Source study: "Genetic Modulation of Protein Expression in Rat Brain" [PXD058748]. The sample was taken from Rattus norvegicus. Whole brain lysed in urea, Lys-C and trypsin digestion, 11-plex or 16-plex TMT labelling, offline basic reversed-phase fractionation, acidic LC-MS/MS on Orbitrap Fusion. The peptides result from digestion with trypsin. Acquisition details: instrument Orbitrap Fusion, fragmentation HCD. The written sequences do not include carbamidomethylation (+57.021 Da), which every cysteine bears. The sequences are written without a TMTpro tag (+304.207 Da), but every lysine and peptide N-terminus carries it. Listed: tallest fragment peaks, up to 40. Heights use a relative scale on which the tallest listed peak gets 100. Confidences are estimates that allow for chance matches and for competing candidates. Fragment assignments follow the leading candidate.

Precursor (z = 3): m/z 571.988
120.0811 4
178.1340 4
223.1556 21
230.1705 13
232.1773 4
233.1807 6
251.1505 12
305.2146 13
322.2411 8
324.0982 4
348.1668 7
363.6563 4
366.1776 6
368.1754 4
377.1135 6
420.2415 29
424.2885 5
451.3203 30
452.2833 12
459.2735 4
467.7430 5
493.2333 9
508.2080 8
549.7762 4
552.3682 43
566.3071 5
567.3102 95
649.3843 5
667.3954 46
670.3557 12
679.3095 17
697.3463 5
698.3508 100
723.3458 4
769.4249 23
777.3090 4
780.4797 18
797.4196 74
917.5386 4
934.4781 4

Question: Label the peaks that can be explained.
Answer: imm. F = 120.0811; int HI-CO = 223.1556; int HI = 251.1505; tag ion = 305.2146; int HID = 366.1776; int MVH = 368.1754; a1 = 424.2885; y1 = 451.3203; b1 = 452.2833; y5++ = 459.2735; b5++ = 467.7430; y2 = 552.3682; prec-NH3+++ = 566.3071; b2 = 567.3102; y3-H2O = 649.3843; y3 = 667.3954; a3 = 670.3557; b3 = 698.3508; a4 = 769.4249; y4 = 780.4797; b4 = 797.4196; y5 = 917.5386; b5 = 934.4781

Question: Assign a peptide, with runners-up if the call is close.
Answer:
* FDMVHIDTK | 99%

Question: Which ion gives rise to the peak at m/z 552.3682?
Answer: m/z 552.3682 corresponds to y2, i.e. the last 2 residues (TK), charge 1+.

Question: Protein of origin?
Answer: Dishevelled associated activator of morphogenesis 2 (Daam2, A0A0G2K988), residues 346 to 354.

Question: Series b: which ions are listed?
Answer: b1, b2, b3, b4 and b5.